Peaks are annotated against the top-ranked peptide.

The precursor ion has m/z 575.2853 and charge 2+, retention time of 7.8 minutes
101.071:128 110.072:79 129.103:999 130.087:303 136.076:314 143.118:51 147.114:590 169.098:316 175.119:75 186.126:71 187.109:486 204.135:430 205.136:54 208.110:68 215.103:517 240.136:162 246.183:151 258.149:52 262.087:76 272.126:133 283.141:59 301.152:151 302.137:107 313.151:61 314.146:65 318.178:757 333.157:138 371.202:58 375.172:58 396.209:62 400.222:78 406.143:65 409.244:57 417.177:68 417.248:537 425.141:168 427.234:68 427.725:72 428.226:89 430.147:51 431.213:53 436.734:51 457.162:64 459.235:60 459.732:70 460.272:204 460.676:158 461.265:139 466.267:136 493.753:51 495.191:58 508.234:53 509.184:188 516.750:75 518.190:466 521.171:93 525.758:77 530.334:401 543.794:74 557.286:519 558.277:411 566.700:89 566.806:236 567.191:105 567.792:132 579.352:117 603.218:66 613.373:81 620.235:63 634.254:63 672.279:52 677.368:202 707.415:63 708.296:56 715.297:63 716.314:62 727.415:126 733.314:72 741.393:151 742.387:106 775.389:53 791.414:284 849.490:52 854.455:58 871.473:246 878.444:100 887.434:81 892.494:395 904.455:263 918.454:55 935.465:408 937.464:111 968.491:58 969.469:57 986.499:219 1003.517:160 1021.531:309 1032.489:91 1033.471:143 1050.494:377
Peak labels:
129.10,y1-H2O
130.09,y1-NH3
147.11,y1
186.13,y2-H2O
187.11,a2
204.14,y2
205.14,y2 13C
215.10,b2
272.13,b3
301.15,y3-NH3
318.18,y3
375.17,int(NM(ox)I)
396.21,y7++
400.22,y4-NH3
406.14,int(GSNM(ox))
417.25,y4
431.21,y8-NH3++
459.24,y9-H2O++
516.75,y10-H2O++
530.33,y5
613.37,y6-CH4SO
620.24,b6
677.37,y6
727.42,y7-CH4SO
791.41,y7
871.47,y9-CH4SO
878.44,y8
935.47,y9
986.50,y10-CH4SO
1032.49,y10-H2O
1033.47,y10-NH3
1050.49,y10
Possible peptides:
#1 VDGSNM(ox)IVNGK, 0.99
Modified residues: oxidation on M6; Formula: C46H80N14O18S; Backbone bonds with an ion: 10 of 10; Protein: Glyceraldehyde-3-phosphate dehydrogenase (DEACI_2591, A0A8S0X5T8); Protein positions: 61-71; Protein's organism: Acididesulfobacillus acetoxydans; Measured neutral mass: 1148.556 Da; Residues whose order the peaks leave open: none

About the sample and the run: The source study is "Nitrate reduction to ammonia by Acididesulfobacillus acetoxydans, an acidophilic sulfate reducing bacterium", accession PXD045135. Sample species: Acididesulfobacillus acetoxydans. Sample conditions: strain: DSM 29876; material: cells; medium: anoxic basal medium with glycerol and yeast extract; time: mid-exponential phase; treatment: nitrate as electron acceptor (20 mM nitrate). Protein digestion was performed with trypsin. Instrument used: Orbitrap Exploris 480. Fragmentation used: HCD.